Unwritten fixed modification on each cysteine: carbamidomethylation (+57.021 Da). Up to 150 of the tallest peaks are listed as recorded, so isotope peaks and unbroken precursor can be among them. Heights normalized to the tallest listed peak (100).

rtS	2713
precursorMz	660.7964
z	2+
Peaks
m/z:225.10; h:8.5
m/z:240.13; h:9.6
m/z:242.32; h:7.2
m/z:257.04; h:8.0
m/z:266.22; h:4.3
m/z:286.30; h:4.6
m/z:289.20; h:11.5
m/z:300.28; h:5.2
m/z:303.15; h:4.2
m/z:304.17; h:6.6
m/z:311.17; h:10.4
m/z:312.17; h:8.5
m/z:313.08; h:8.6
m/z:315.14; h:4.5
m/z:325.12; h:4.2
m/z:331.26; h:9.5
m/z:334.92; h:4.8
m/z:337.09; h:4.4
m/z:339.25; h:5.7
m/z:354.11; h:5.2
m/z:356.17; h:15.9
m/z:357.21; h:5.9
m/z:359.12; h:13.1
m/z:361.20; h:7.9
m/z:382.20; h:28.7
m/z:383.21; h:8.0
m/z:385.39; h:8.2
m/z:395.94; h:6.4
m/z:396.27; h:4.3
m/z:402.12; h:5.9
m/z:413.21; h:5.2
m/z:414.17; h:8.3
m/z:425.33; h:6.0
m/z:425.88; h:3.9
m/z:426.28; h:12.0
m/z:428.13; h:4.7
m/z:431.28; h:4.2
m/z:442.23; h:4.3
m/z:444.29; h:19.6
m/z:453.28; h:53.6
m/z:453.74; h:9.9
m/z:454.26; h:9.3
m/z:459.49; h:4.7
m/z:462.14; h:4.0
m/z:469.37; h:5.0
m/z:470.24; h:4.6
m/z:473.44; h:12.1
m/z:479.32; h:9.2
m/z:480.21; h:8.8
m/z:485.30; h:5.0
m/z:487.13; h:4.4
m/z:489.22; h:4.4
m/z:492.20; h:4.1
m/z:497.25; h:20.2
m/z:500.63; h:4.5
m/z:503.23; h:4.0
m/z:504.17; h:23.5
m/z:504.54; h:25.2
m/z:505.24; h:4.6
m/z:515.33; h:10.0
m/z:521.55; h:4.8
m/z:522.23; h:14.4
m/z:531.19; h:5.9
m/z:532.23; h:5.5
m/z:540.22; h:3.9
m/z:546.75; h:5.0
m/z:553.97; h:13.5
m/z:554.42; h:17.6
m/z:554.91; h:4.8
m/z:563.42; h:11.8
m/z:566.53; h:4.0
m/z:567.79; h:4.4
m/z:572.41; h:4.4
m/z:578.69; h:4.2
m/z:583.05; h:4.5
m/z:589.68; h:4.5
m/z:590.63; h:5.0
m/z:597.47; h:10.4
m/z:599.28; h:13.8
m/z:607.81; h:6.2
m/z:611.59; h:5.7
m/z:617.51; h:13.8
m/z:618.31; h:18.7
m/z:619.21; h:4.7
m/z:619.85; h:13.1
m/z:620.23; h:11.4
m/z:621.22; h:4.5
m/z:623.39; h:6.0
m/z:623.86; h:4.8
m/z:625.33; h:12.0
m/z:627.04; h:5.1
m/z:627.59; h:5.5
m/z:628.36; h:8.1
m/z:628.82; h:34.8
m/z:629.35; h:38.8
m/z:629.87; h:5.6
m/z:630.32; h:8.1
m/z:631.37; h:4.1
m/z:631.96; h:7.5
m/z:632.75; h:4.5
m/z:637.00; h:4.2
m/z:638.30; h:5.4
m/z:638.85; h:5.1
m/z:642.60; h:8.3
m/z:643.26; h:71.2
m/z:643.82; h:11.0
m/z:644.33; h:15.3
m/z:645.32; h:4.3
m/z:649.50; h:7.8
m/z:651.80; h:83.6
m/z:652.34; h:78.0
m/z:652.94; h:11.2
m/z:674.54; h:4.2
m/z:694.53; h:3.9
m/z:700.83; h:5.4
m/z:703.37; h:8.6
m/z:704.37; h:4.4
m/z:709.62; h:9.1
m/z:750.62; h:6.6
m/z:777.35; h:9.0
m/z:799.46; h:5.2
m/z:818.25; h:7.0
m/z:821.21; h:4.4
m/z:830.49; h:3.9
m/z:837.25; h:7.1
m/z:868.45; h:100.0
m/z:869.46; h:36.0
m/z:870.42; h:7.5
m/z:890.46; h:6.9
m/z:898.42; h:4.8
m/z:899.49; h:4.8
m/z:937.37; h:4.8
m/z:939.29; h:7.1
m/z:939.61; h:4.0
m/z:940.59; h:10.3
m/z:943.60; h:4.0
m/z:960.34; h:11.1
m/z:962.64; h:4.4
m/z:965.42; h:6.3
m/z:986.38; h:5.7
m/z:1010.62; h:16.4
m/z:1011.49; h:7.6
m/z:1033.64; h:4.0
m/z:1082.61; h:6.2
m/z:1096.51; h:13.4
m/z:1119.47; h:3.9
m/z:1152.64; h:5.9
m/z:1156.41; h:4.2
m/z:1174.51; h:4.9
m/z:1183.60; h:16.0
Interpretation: HSMM[Oxidation]DNLDTLK
Estimated confidence: strong
Other contenders: HSM[Oxidation]MDNLDTLK, very weak
Modified residues: oxidation on M4; Elemental formula: C53H89N15O20S2; Calculated monoisotopic mass: 1319.5850 Da; Protein match: V-type proton ATPase proteolipid subunit (AB1Y20_019944, A0AB34JVU0); Residues: 97-107; Protein's organism: Prymnesium parvum; Residues whose order the peaks leave open: N6-D8, T9-L10
Ions assigned (first sequence): 225.10 b2, 356.17 b3, 361.20 y3, 503.23 b4, 618.31 b5, 619.21 b5 13C, 651.80 p-H2O^2+, 703.37 y6, 704.37 y6 13C, 960.34 b8, 965.42 y8, 1096.51 y9, 1174.51 b10, 1183.60 y10

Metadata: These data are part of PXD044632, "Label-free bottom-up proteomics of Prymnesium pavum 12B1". Organism: Prymnesium parvum. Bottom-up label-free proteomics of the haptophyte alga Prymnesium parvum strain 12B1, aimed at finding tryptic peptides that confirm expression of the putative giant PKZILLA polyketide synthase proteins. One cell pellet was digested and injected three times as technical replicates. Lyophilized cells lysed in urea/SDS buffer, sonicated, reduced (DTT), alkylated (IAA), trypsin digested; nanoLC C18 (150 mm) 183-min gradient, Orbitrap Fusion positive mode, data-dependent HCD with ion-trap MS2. Recorded for this sample: strain: 12B1; material: lyophilized cell pellet; extract: tryptic peptides (urea/SDS lysate). enzyme=trypsin. Instrument: Orbitrap Fusion (fragmentation by CID). Fragment masses are of low resolution, good to about 0.5 m/z.